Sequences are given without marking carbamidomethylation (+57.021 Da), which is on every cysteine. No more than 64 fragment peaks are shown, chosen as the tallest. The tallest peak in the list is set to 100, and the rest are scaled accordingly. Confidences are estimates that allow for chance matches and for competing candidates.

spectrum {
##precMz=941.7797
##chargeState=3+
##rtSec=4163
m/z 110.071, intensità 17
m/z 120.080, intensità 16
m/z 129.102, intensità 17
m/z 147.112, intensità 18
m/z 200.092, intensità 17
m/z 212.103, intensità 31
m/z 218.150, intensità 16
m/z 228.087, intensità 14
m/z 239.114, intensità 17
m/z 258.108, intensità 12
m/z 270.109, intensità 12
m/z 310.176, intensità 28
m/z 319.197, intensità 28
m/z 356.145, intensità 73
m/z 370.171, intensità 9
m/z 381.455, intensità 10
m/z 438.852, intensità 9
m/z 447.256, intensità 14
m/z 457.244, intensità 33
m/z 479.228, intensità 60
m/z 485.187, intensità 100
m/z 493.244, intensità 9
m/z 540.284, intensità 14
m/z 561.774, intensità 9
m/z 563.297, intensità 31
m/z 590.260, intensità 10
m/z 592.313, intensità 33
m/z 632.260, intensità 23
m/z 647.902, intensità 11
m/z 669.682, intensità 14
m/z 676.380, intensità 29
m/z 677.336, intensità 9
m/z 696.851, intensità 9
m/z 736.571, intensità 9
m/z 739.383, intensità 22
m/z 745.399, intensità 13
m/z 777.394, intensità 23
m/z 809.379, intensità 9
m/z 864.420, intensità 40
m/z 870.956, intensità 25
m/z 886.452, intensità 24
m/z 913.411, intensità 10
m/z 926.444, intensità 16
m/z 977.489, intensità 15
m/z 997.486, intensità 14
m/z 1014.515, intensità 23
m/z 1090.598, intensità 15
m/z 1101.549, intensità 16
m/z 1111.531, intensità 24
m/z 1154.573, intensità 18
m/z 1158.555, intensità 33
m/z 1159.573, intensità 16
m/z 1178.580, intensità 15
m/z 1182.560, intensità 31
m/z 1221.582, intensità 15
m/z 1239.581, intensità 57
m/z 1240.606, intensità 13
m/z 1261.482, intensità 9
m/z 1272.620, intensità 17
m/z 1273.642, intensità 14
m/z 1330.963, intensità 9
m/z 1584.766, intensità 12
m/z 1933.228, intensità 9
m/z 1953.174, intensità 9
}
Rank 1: (ac)-HTGSGILSMANAGPNTNGSQFFICTAK (0.99)
Mods: acetylation on the N-terminus
Calculated monoisotopic mass: 2822.3116 Da
Precursor mass error: +2.0 ppm
Intensity explained: 42%
Bond coverage: 16 of 26
Observed mass: 2822.317 Da
Peak labels: 110.07 (H immonium), 120.08 (F immonium), 129.10 (y1-H2O), 147.11 (y1), 218.15 (y2), 319.20 (y3), 370.17 (int(GPNT)), 479.23 (y4), 592.31 (y5), 739.38 (y6), 777.39 (b8-H2O), 886.45 (y7), 926.44 (b9), 997.49 (b10), 1014.52 (y8), 1101.55 (y9), 1111.53 (b11), 1154.57 (a12), 1158.56 (y10), 1182.56 (b12), 1221.58 (b13-H2O), 1239.58 (b13), 1272.62 (y11), 1584.77 (y14)

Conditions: Species sampled: Homo sapiens. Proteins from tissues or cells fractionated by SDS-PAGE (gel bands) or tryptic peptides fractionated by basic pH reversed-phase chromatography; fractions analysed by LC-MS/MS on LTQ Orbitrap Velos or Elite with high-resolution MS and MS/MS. The sample: clinical group: histologically normal; time: adult; material: urinary bladder; extract: SDS-PAGE gel protein fractionation; method: gel fractionation, LTQ Orbitrap Elite; fraction: 21. Digestion enzyme: trypsin. MS2 fragmentation method: HCD.